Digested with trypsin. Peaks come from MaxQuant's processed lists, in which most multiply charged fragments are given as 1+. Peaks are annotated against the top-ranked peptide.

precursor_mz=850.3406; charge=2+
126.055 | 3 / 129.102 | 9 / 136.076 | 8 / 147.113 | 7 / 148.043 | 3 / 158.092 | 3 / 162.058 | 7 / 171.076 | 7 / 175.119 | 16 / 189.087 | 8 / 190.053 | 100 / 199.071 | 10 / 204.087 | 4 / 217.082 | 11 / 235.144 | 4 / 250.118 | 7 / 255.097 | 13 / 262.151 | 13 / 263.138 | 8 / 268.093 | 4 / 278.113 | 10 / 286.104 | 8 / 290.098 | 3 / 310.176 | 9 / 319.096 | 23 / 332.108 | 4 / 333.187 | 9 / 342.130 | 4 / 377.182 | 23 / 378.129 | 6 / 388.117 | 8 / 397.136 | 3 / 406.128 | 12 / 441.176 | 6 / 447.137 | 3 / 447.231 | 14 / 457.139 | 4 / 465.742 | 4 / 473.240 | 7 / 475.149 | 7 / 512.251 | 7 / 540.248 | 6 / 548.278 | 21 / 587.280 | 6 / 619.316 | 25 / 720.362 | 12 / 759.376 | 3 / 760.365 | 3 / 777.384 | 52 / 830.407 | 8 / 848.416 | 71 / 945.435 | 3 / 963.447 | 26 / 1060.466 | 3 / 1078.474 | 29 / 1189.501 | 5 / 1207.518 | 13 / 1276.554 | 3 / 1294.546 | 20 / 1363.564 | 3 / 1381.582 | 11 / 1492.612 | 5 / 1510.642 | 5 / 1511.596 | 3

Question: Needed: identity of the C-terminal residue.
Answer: The residue is arginine (R).

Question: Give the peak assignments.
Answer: 175.12 y1 | 262.15 y2 | 333.19 y3 | 447.23 y4 | 548.28 y5 | 619.32 y6 | 720.36 y7 | 777.38 y8 | 848.42 y9 | 963.45 y10 | 1078.47 y11 | 1207.52 y12 | 1294.55 y13 | 1381.58 y14 | 190.05 b1 | 319.10 b2 | 406.13 b3 | 158.09 y1-NH3 | 759.38 y8-H2O | 760.37 y8-NH3 | 830.41 y9-H2O | 945.44 y10-H2O | 1060.47 y11-H2O | 1189.50 y12-H2O | 1363.56 y14-H2O | 1492.61 y15-H2O | 255.10 b2-CH4SO | 342.13 b3-CH4SO | 388.12 b3-H2O | 475.15 b4-H2O | 162.06 a1 | 378.13 a3 | 189.09 int ES-CO | 199.07 int ES-H2O | 217.08 int ES | 332.11 int SED | 447.14 int SEDD

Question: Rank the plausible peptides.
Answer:
- [Acetyl]-M[Oxidation]ESSEDDAGTATNASR, 99%

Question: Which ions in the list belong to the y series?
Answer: y1, y2, y3, y4, y5, y6, y7, y8, y9, y10, y11, y12, y13 and y14.

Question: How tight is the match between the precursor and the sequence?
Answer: The m/z calculates to 850.3392, so the error is +1.6 ppm.

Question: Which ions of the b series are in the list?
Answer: b1, b2 and b3.